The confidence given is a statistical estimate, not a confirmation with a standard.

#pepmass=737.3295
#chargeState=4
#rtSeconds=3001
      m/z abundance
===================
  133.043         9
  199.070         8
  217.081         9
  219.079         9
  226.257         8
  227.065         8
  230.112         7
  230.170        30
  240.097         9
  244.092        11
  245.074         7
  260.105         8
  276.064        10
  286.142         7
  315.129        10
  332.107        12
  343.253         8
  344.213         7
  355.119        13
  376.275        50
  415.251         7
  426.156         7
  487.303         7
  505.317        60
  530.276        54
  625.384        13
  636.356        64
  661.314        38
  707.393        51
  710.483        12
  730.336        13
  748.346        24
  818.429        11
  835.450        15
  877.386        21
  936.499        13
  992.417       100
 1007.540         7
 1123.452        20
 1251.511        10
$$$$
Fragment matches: 376.275 = y1 +K[TMT6plex] | 505.317 = y2 +E | 636.356 = y3 +M | 707.393 = y4 +A | 835.450 = y5 +Q | 936.499 = y6 +T | 1007.540 = y7 +A | 344.213 = b1 +[TMT6plex]-N | 415.251 = b2 +A | 530.276 = b3 +D | 661.314 = b4 +M | 748.346 = b5 +S | 877.386 = b6 +E | 992.417 = b7 +D | 1123.452 = b8 +M | 1251.511 = b9 +Q | 487.303 = y2-H2O | 818.429 = y5-NH3 | 730.336 = b5-H2O | 199.070 = int SE-H2O | 217.081 = int SE | 219.079 = int MS | 227.065 = int ED-H2O | 230.112 = int TQ | 244.092 = int QD | 245.074 = int ED | 260.105 = int MQ | 276.064 = int DC[Carbamidomethyl] | 315.129 = int QDA | 332.107 = int SED | 133.043 = Imm-C(cam) | 230.170 = intact tag
Rank 1: [TMT6plex]-NADMSEDMQQDAVDC[Carbamidomethyl]ATQAMEK[TMT6plex]
Confidence: very strong
Other possibilities: none close
Modifications: a TMT 6/10/11-plex tag on the N-terminus, carbamidomethylation on C15 and a TMT 6/10/11-plex tag on K22
Theoretical neutral mass: 2945.2917 Da
Explained intensity: 90%
Protein: Dynein light chain 2, cytoplasmic (DYNLL2, Q96FJ2)
Taxon: Homo sapiens
Observed mass: 2945.289 Da
Residues the ladder does not order: Q10-C15

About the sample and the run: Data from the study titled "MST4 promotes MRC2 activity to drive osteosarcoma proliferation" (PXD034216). The sample was taken from Homo sapiens. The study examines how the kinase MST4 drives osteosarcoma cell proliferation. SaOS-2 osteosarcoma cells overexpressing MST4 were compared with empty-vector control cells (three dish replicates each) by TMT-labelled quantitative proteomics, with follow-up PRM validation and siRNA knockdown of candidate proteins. Sample conditions: strain: SaOS-2; material: osteosarcoma cells; tmt mix: MST4 overexpression and empty vector control, three replicates each. Protease for the digest: trypsin. The instrument was Orbitrap Fusion, and the fragmentation method was HCD.